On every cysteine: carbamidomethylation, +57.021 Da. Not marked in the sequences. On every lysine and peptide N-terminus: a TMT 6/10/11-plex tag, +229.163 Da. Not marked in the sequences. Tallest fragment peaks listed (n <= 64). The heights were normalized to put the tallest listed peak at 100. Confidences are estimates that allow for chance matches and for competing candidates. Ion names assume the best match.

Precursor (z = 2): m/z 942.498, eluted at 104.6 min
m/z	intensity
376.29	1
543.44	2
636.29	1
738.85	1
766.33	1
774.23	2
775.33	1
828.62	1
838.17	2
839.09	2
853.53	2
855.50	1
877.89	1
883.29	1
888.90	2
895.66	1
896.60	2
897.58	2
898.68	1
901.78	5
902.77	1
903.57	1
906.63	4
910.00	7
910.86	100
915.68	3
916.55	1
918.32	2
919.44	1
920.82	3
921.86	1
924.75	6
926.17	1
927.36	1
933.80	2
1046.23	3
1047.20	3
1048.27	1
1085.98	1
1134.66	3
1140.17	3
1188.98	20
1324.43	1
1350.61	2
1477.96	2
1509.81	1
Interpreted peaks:
- b6, 838.17
ID: GM(+15.99)TSSEPISIMEK
ID confidence: high, 90%
Other possibilities: nothing close
Mods: oxidation on M2
Elemental formula: C74[13C]8H140N16[15N]2O27S2
Bonds covered: 1 of 12
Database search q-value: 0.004
Protein: Collagen alpha-1(XII) chain (COL12A1, Q99715)
Protein positions: 409-421
Protein's organism: Homo sapiens

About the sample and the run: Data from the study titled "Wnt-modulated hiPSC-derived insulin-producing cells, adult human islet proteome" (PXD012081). Taxon: Homo sapiens. Recorded for this sample: run type: fraction series; material: hiPSC-derived pancreatic endocrine cells and adult pancreatic islets (mixed in TMT pool); extract: basic pH reversed-phase peptide fraction. The digest was prepared with trypsin. Recorded with CID fragmentation (instrument: Orbitrap Fusion). Low-resolution MS/MS; allow 0.5 m/z on fragment masses.